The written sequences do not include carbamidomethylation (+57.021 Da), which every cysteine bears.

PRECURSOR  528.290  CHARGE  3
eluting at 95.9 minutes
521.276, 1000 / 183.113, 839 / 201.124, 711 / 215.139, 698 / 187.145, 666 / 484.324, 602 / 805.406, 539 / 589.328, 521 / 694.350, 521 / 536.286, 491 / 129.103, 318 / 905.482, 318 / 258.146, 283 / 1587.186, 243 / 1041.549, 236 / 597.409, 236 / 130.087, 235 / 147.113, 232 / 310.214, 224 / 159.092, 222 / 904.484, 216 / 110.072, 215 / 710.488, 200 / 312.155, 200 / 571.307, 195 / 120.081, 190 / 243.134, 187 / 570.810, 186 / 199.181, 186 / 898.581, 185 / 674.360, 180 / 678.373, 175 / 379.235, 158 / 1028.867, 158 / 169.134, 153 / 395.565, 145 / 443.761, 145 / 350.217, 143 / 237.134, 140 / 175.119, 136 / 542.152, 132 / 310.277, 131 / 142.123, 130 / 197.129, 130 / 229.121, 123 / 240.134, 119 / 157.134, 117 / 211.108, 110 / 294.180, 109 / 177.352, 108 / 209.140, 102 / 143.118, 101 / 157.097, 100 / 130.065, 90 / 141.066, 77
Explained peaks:
y(1) +K	147.113
y(6)	805.406
y(7) +V	904.484
y(8) +H	1041.549
y(8)(2+)	521.276
y(9)(2+) +V	570.810
b(2) +EV	229.121
y(1)-H2O	129.103
y(1)-NH3	130.087
y(2)-H2O	258.146
b(2)-H2O	211.108
b(3)-H2O	312.155
a(2)	201.124
imm H	110.072
imm W	159.092
y(9)(2+)+i	571.307
Matches:
#1 EVTLVHVTEWIEK: near certain
Modified residues: none; Calculated mass: 1581.8403 Da; Explained intensity: 35%; From protein: Testis-expressed protein 2 (Tex2, Q6ZPJ0); Protein positions: 1069-1081; Species: Mus musculus

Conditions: Material from Mus musculus was analysed. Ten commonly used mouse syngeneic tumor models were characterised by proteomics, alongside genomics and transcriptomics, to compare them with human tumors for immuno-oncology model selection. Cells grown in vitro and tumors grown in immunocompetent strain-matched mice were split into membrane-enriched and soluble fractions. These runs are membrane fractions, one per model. Conditions of this sample: strain: RENCA; tumor type: renal cancer; extract: membrane-enriched fraction. Protein digestion was performed with trypsin. Data were collected with HCD fragmentation on Q Exactive.